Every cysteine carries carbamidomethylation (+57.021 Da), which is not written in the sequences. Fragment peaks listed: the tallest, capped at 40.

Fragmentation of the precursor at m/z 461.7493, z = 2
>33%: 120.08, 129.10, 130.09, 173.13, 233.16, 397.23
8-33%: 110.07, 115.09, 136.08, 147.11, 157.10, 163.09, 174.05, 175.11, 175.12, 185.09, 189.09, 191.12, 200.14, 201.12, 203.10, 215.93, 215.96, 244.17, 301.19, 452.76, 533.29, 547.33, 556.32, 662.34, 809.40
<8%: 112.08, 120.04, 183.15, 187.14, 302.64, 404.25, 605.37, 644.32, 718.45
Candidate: LFEEGTVK
Probability correct: 99%
Next best: nothing close
Chemical formula: C42H67N9O14 | Bond coverage: 5 of 7 | Precursor neutral mass: 921.484 Da | Order not fixed by the main ion series: G5-V7
Ions assigned: y1 at 147.11 | y4 at 404.25 | y5 at 533.29 | y6 at 662.34 | y7 at 809.40 | y1-H2O at 129.10 | y1-NH3 at 130.09 | y6-H2O at 644.32 | a2 at 233.16 | imm F at 120.08

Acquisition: The sample under study is from Brachypodium distachyon. Sample conditions: material: leaf; health: healthy; extract: co-immunoprecipitation eluate, in-gel trypsin digest. Digestion enzyme: trypsin. Data were collected with HCD fragmentation on Q Exactive HF.